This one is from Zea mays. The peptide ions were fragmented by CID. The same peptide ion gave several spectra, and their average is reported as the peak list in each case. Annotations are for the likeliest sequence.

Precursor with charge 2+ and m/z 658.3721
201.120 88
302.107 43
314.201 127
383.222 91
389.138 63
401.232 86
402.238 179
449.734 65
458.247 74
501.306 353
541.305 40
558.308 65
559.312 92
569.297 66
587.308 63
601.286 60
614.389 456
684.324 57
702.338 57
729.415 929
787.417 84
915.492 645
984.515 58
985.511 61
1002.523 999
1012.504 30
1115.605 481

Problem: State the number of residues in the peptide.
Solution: Peptide length = 11 residues.

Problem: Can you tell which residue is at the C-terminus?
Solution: R (arginine).

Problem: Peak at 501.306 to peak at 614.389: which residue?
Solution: That is a gap of 113.083, so it matches leucine or isoleucine (L/I) (residue mass 113.084).

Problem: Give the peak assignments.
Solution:
mz,ion
402.238,y3 +VQR
501.306,y4 +V
614.389,y5 +I
729.415,y6 +D
915.492,y7 +W
458.247,y7^2
1002.523,y8 +S
1115.605,y9 +L
558.308,y9^2
201.120,b2 +SI
314.201,b3 +L
401.232,b4 +S
587.308,b5 +W
702.338,b6 +D
449.734,y7-NH3^2
984.515,y8-H2O
383.222,b4-H2O
569.297,b5-H2O
684.324,b6-H2O
559.312,a5
302.107,internal WD
389.138,internal SWD
985.511,y8-H2O M+1

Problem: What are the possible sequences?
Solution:
  SILSWDIVVQR (99%)

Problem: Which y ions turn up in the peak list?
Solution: y3, y4, y5, y6, y7, y8 and y9.

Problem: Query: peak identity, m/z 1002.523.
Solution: It is y8 at m/z 1002.523: the last 8 residues (SWDIVVQR), charge 1+.

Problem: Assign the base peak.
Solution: m/z 1002.523 = y8; the last 8 residues (SWDIVVQR), charge 1+.

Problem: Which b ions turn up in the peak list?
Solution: b2, b3, b4, b5 and b6.